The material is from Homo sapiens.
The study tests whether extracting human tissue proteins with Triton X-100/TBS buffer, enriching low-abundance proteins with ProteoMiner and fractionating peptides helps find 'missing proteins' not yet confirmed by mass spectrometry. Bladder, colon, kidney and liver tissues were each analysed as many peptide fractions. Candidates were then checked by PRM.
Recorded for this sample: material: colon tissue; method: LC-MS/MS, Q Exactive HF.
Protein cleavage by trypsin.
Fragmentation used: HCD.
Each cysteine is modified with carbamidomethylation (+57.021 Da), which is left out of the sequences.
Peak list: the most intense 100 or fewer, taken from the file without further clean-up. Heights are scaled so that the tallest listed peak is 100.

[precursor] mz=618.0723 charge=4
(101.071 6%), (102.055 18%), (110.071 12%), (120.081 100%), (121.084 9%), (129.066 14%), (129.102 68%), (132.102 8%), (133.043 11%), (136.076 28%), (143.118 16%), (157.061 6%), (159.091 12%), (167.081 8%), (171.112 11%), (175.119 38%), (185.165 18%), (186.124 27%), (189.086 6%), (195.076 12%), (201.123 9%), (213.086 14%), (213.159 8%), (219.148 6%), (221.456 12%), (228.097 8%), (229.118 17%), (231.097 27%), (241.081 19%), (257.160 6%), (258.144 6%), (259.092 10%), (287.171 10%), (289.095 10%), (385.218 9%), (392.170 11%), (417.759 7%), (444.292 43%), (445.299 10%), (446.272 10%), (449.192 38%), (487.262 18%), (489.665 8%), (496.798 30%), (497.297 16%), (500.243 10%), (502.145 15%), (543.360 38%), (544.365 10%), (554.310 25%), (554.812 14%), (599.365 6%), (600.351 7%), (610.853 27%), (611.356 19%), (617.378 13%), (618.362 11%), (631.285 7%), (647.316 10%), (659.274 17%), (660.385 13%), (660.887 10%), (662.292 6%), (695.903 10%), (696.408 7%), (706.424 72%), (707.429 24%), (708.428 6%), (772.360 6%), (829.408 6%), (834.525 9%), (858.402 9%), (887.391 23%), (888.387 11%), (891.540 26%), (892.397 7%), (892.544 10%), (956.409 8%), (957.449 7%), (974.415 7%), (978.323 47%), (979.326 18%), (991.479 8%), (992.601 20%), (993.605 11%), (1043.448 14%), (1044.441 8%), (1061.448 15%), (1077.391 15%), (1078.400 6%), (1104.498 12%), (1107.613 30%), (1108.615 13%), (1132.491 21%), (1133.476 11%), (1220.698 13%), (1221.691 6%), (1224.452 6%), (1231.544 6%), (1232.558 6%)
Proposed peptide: EEFDRLDSSAVLDTGKYVGLVR
P(correct): 99%
Lower-ranked matches: none close
Molecular formula: C108H173N29O37 | Mass error: +2.2 ppm | Bonds covered: 12 of 21 | Source protein: Leucine-rich PPR motif-containing protein, mitochondrial (LRPPRC, P42704) | Location: 735-756 | Observed mass: 2468.260 Da | Stretches of unproven order: F3-S9, G19-V21
Fragment ions:
ion	m/z
imm. F	120.081
y6	706.424
y4	444.292
y5	543.360
y1	175.119
y10	1107.613
y9^2+	496.798
imm. Y	136.076
internal GK	186.124
y11^2+	610.853
a2	231.097
y8	891.540
y10^2+	554.310
y6 isotope	707.429
b7-H2O	887.391
b10-H2O	1132.491
b2-H2O	241.081
y11^2+ isotope	611.356
a1	102.055
internal VL-CO	185.165
b5-H2O	659.274
internal LD	229.118
internal AV-CO	143.118
y9^2+ isotope	497.297
b9-H2O	1061.448
y10^2+ isotope	554.812
y11	1220.698
y12^2+	660.385
y10 isotope	1108.615
b10-NH3	1133.476
internal AV	171.112
b7-H2O isotope	888.387
y5 isotope	544.365
b2	259.092
internal DRLD	500.243
y13^2+	695.903
y12^2+ isotope	660.887
y8 isotope	892.544
y8^2+	446.272
internal TGK	287.171
y4 isotope	445.299
y7	834.525
imm. F isotope	121.084
internal LD-CO	201.123
internal DRL	385.218
internal VL	213.159
b8-H2O	974.415
y7^2+	417.759
y13^2+ isotope	696.408
b6-H2O	772.360
y2-NH3	257.160
internal SAV	258.144
b11-H2O	1231.544
y11 isotope	1221.691
b11-H2O isotope	1232.558
y6 2nd isotope	708.428